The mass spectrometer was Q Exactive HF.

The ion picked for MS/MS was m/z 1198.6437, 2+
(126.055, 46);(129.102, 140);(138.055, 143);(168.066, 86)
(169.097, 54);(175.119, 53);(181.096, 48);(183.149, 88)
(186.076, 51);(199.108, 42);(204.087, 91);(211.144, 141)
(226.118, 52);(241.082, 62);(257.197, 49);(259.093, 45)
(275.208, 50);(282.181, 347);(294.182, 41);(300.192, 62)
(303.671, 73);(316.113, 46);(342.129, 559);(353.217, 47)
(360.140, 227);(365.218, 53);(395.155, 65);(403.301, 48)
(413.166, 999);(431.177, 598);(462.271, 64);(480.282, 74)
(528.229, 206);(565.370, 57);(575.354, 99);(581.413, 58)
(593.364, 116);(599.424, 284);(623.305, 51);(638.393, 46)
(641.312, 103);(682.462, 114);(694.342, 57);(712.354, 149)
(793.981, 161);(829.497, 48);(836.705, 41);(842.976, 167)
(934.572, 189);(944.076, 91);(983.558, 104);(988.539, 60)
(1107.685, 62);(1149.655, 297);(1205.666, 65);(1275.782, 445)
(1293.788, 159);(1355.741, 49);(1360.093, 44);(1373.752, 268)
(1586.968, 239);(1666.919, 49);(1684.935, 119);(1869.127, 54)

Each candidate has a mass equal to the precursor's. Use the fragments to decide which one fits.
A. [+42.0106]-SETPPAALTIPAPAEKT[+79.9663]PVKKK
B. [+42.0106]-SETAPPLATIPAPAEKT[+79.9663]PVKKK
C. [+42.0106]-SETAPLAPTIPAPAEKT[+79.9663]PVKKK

Candidate C.

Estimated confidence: 99%
Peak annotations:
mz,ion
275.208,y2
403.301,y3
599.424,y5
1205.666,y10
1373.752,y12
1684.935,y15
842.976,y15(2+)
983.558,y18(2+)
259.093,b2
360.140,b3
431.177,b4
528.229,b5
641.312,b6
712.354,b7
129.102,y1-H2O
257.197,y2-H2O
682.462,y6-H3PO4
1107.685,y10-H3PO4
1275.782,y12-H3PO4
1355.741,y12-H2O
638.393,y12-H3PO4(2+)
1586.968,y15-H3PO4
1666.919,y15-H2O
793.981,y15-H3PO4(2+)
829.497,y16-H3PO4(2+)
934.572,y18-H3PO4(2+)
241.082,b2-H2O
342.129,b3-H2O
413.166,b4-H2O
623.305,b6-H2O
694.342,b7-H2O
1149.655,p-H3PO4(2+)
169.097,AP internal
181.096,PT-H2O internal
183.149,PL-CO internal
199.108,PT internal
211.144,PL internal
282.181,APL internal
353.217,APLA internal
480.282,PLAPT internal
593.364,PLAPTI internal